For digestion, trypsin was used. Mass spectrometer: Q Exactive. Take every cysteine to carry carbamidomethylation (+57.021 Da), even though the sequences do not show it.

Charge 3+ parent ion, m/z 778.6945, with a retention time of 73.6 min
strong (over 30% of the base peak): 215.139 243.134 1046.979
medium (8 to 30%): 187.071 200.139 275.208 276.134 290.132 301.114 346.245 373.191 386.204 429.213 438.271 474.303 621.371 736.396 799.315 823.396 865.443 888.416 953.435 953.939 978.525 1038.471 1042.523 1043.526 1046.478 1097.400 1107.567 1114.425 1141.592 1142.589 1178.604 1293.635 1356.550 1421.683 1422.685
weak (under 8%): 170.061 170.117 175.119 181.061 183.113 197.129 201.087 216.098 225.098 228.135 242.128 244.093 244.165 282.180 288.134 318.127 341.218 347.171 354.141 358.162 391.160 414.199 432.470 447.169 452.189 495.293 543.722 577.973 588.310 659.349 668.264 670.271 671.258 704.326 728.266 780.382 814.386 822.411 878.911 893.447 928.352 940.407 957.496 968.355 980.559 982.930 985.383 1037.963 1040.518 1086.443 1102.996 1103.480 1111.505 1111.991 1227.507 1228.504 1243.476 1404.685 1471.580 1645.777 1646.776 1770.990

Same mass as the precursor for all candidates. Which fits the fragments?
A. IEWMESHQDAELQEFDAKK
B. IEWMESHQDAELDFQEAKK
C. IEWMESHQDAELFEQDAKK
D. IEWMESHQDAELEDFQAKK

IEWMESHQDAELEDFQAKK, labeled D. Matched b and y ions by option: 16 for A, 16 for B, 16 for C and 19 for D.

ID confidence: 99%
Peak assignments:
- a2+, 215.139
- b2+, 243.134
- y17++ 13C, 1046.979
- y6+, 736.396
- y5+, 621.371
- y7+, 865.443
- y8+, 978.525
- y17++, 1046.478
- y3+, 346.245
- y2+, 275.208
- y11+, 1293.635
- int(AK), 200.139
- y16++ 13C, 953.939
- y10+, 1178.604
- b11+, 1356.550
- b3+, 429.213
- y9+, 1107.567
- y14++, 823.396
- y16++, 953.435
- y4+, 474.303
- int(WM-CO), 290.132
- y12+ 13C, 1422.685
- y17-NH3++ 13C, 1038.471
- int(FQ), 276.134
- int(DA), 187.071
- y12+, 1421.683
- int(SH), 225.098
- int(EWM), 447.169
- y14+ 13C, 1646.776
- int(FQA), 347.171
- int(ESH), 354.141
- b10+ 13C, 1228.504
- y14-H2O++, 814.386
- b11-NH3++, 670.271
- y15-H2O++, 878.911
- int(DFQ), 391.160
- y17-NH3++, 1037.963
- int(WM), 318.127
- y14+, 1645.777
- int(QD), 244.093
- int(HQDA), 452.189
- int(QD-CO), 216.098
- int(AE), 201.087
- b10+, 1227.507
- int(LED), 358.162